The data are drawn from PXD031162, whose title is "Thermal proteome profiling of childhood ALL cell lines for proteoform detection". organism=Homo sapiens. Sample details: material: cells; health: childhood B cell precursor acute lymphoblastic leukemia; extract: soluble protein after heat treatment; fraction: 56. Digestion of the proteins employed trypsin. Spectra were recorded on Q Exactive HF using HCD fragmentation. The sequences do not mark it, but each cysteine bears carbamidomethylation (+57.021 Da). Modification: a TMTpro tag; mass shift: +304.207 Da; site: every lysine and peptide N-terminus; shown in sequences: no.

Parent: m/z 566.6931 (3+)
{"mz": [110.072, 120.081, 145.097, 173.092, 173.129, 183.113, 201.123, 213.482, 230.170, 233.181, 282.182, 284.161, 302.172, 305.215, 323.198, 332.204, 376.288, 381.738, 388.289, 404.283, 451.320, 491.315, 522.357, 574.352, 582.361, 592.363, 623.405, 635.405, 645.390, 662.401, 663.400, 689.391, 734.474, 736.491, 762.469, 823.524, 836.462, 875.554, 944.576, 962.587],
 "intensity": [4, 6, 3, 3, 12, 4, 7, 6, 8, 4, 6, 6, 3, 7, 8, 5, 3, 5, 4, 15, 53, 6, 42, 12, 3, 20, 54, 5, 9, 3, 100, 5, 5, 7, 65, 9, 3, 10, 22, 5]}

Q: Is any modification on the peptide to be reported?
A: No, nothing to report.

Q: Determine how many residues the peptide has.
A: Residue count: 11.

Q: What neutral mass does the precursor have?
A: Evaluating 3 × (m/z − 1.00728) gives 1697.057 Da.

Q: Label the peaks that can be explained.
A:
663.400: b4
762.469: b5
623.405: y3
451.320: y1
522.357: y2
944.576: b7-H2O
592.363: b3
404.283: b1
574.352: b3-H2O
173.129: int LS-CO
875.554: b6
645.390: b4-H2O
823.524: y5
305.215: whole tag
201.123: int LS
736.491: y4
284.161: int SIT-H2O
491.315: b2
962.587: b7
635.405: a4
734.474: a5
183.113: int LS-H2O
145.097: int TA-CO
376.288: a1
173.092: int TA
302.172: int SIT

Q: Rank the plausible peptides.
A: VSTAVLSITAK (confidence 0.99)

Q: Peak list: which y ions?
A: y1, y2, y3, y4 and y5.

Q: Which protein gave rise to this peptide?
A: 26S proteasome non-ATPase regulatory subunit 1 (PSMD1, Q99460), residues 828 to 838.

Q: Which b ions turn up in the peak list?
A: b1, b2, b3, b4, b5, b6 and b7.

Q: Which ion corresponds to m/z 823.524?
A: m/z: 823.524 | Ion: y5 | Description: the last 5 residues (SITAK), charge 1+